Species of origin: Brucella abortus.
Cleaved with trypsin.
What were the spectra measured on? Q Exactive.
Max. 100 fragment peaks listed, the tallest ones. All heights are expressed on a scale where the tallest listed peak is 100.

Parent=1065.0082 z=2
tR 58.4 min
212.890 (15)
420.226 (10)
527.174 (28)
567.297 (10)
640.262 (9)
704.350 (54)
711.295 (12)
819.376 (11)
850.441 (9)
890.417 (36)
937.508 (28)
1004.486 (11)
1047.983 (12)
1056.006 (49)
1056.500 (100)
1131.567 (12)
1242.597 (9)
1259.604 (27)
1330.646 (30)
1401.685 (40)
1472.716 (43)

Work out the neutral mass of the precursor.
By the relation M = (m/z − 1.00728) × 2, M is 2128.002 Da.

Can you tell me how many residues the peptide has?
Residue count: 21.

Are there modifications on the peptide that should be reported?
No, none to report.

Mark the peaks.
m/z 420.226: y4+
m/z 567.297: y5+ +F
m/z 704.350: y6+ +H
m/z 819.376: y7+ +D
m/z 890.417: y8+ +A
m/z 1131.567: y10+ +QI
m/z 1259.604: y11+ +Q
m/z 1330.646: y12+ +A
m/z 1401.685: y13+ +A
m/z 1472.716: y14+ +A
m/z 850.441: y17++ +GGI
m/z 1242.597: y11-NH3+
m/z 527.174: b6-NH3+
m/z 640.262: b7-NH3+
m/z 711.295: b8-NH3+
m/z 1056.006: prec-H2O++
m/z 1056.500: prec-NH3++

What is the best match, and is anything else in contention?
QGEDGGIAAAQQIADHFSSAR (prob. 99%)

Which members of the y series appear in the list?
y4, y5, y6, y7, y8, y10, y11, y12, y13, y14 and y17.

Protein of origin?
Outer membrane lipoprotein carrier protein LolA (BruAb1_1978, Q57AQ2), residues 48 to 68.

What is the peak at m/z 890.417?
The annotation at m/z 890.417 is y8+, which stands for the last 8 residues (ADHFSSAR), charge 1+.